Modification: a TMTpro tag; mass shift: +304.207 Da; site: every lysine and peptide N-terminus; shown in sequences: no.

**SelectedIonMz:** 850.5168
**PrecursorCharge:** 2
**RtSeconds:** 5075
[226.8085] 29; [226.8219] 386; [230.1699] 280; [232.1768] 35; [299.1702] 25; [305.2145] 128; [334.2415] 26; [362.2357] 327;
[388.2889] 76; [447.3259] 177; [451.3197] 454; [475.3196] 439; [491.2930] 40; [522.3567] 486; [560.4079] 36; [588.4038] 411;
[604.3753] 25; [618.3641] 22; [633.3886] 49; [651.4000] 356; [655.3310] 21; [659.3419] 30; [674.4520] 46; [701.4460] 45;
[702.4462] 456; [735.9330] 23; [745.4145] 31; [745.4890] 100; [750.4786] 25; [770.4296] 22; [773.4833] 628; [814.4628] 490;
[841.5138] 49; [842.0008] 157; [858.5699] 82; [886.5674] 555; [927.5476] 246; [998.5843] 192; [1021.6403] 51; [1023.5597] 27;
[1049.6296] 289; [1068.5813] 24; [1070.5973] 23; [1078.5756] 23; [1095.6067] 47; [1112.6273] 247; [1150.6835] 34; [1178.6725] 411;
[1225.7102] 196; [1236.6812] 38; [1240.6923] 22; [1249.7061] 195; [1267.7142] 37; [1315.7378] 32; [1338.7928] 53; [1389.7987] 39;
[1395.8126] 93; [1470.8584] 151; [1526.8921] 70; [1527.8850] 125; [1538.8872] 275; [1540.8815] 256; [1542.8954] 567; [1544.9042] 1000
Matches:
- GILNALYEAK (almost certain, 99%)
PTMs: only the fixed ones | Elemental formula: C66[13C]14H132N14[15N]4O21 | Monoisotopic mass: 1699.0166 Da | Intensity explained: 66% | Backbone bonds with an ion: 9 of 9 | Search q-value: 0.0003 | Measured neutral mass: 1699.019 Da
Labelled peaks:
773.48 → b5
886.57 → b6
814.46 → y4
522.36 → y2
702.45 → b4
451.32 → y1
475.32 → b2
588.40 → b3
1178.67 → b8
651.40 → y3
362.24 → b1
1049.63 → b7
1112.63 → y7
927.55 → y5
1225.71 → y8
1249.71 → b9
998.58 → y6
447.33 → a2
842.00 → p-NH3^2+
305.21 → tag ion
745.49 → a5
858.57 → a6
1338.79 → y9
1021.64 → a7
841.51 → p-H2O^2+
633.39 → y3-H2O
1095.61 → y7-NH3
674.45 → a4
560.41 → a3
1150.68 → a8
334.24 → a1
299.17 → int. LNA

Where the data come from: Enzymatic digestion was performed using trypsin. Mass spectrometer: Orbitrap Fusion Lumos.